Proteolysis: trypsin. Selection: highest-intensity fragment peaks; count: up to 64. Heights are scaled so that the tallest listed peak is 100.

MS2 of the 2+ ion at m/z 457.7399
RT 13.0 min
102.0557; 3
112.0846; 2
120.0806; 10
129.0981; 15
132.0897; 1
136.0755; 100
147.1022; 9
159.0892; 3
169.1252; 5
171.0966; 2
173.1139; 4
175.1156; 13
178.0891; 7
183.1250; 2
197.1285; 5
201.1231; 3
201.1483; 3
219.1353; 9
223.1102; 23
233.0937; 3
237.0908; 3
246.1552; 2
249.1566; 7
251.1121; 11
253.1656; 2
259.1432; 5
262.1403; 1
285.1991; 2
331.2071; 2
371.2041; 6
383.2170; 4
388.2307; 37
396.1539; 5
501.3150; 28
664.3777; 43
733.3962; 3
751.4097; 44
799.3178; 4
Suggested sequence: YSYIGGVR
Assignment confidence: near certain
PTMs: none | Elemental formula: C42H63N11O12 | Calculated monoisotopic mass: 913.4658 Da | Precursor mass error: -0.6 ppm | Matched intensity: 68% | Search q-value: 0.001 | Measured neutral mass: 913.465 Da | Stretches of unproven order: G6-R8
Matched peaks: {"y3": 331.2071, "y4": 388.2307, "y5": 501.3150, "y6": 664.3777, "y7": 751.4097, "y4-NH3": 371.2041, "y7-H2O": 733.3962, "b2-H2O": 233.0937, "b3-H2O": 396.1539, "a2": 223.1102, "Imm-Y": 136.0755}